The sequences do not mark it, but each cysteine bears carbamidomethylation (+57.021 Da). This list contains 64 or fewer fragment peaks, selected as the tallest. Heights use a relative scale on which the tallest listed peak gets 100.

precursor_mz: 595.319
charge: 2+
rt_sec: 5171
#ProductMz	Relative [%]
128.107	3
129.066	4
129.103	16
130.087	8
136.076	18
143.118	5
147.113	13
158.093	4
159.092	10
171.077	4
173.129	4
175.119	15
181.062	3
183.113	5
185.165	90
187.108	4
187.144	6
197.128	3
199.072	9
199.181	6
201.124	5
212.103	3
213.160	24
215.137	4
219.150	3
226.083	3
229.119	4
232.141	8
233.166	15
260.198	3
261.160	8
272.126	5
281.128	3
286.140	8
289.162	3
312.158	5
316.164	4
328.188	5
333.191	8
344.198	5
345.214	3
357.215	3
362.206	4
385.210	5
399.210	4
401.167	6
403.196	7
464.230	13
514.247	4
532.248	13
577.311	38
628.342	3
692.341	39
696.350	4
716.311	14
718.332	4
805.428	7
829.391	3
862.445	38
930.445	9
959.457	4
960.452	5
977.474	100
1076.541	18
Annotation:
* 175.12 = y1
* 232.14 = y2
* 333.19 = y3
* 464.23 = y4
* 577.31 = y5
* 289.16 = y5²⁺
* 692.34 = y6
* 805.43 = y7
* 862.45 = y8
* 977.47 = y9
* 1076.54 = y10
* 213.16 = b2
* 328.19 = b3
* 385.21 = b4
* 158.09 = y1-NH3
* 316.16 = y3-NH3
* 959.46 = y9-H2O
* 960.45 = y9-NH3
* 185.17 = a2
* 357.22 = a4
* 201.12 = internal ID-CO
* 229.12 = internal ID
* 272.13 = internal VDG
* 286.14 = internal DGI
* 401.17 = internal DGID
Best candidate: IVDGIDIMTGR (0.99)
Mods: none
Calculated monoisotopic mass: 1188.6173 Da
Explained intensity: 65%
Protein match: Uncharacterized protein (A0A8R2M8Z2)
Protein positions: 169-179
Measured neutral mass: 1188.623 Da
Residues whose order the peaks leave open: none

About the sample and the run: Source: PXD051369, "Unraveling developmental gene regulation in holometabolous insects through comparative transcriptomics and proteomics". Organism: Bombyx mori. The sample: material: whole animal; time: egg, freshly laid (white); stage: egg. enzyme=trypsin. How were the spectra acquired? On Orbitrap Exploris 480, using HCD.